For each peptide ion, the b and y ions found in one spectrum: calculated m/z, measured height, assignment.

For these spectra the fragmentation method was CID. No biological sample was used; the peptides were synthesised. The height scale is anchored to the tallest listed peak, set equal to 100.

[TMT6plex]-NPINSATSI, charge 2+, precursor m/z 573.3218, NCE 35
219.134 | 42 y2+;
320.182 | 26 y3+;
344.213 | 16 b1+;
478.251 | 16 y5+;
554.350 | 37 b3+;
592.294 | 21 y6+;
668.393 | 21 b4+;
755.425 | 11 b5+;
802.430 | 16 y8+;
826.462 | 68 b6+;
927.510 | 100 b7+

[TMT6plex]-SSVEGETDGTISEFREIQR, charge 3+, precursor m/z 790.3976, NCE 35
317.202 | 2 b1+;
404.234 | 3 b2+;
416.262 | 5 y3+;
424.741 | 7 y6++;
489.262 | 1 y7++;
503.303 | 5 b3+;
532.778 | 2 y8++;
545.304 | 4 y4+;
589.320 | 2 y9++;
632.345 | 14 b4+;
639.844 | 1 y10++;
668.354 | 100 y11++;
689.367 | 5 b5+;
725.868 | 4 y12++;
776.392 | 13 y13++;
818.409 | 12 b6+;
840.913 | 1 y14++;
848.474 | 2 y6+;
869.424 | 14 y15++;
912.944 | 3 b15++;
919.457 | 3 b7+;
933.945 | 2 y16++;
977.516 | 9 y7+;
983.479 | 3 y17++;
1026.995 | 6 y18++;
1034.484 | 42 b8+;
1091.505 | 2 b9+;
1098.037 | 18 b18++;
1192.553 | 3 b10+;
1335.702 | 2 y11+;
1521.712 | 1 b13+

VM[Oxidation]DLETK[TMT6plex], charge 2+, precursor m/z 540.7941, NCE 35
247.111 | 18 b2+;
360.229 | 4 y4++;
362.138 | 22 b3+;
376.276 | 57 y1+;
475.222 | 47 b4+;
477.323 | 100 y2+;
491.260 | 18 y6++;
604.265 | 51 b5+;
606.366 | 77 y3+;
705.312 | 14 b6+;
719.450 | 21 y4+;
834.477 | 72 y5+;
981.512 | 2 y6+